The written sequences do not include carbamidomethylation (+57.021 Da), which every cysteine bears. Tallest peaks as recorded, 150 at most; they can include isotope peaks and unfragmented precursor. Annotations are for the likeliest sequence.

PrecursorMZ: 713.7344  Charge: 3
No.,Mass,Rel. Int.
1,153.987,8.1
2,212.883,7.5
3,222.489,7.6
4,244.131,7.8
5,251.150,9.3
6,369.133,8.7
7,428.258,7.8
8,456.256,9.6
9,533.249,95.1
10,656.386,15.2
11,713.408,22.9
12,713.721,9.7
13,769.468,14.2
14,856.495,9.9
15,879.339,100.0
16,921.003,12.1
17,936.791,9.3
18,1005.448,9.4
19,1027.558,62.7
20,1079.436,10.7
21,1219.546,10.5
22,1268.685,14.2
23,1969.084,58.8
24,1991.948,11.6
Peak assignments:
656.386  y6
769.468  y7 +I
856.495  y8 +S
1027.558  y10 +GN
1268.685  y13 +AGI
921.003  y19^2
1969.084  y20 +K
Top hit: AVKDSSVALAGIGNSIGRPQAK (good)
Modifications: none
Calculated mass: 2138.1808 Da
Mass error: +0.3 ppm
Cleavages seen: 7 of 21
Protein match: Phosphomevalonate dehydratase large subunit (NVIE_012770, A0A060HQS0)
Precursor neutral mass: 2138.181 Da
Order not shown by the fragments: A1-V2, D4-L9, A10-I12, G13-N14, G17-K22

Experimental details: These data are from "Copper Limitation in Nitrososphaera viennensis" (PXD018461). The sample comes from Nitrososphaera viennensis EN76. Recorded for this sample: strain: EN76; material: cells; treatment: copper limitation (TETA chelator); time: 13 days; extract: TRIzol protein extract. enzyme=trypsin. Acquisition instrument: Q Exactive Plus. The peak lists were processed by MaxQuant, which moves fragments of known charge to their 1+ m/z.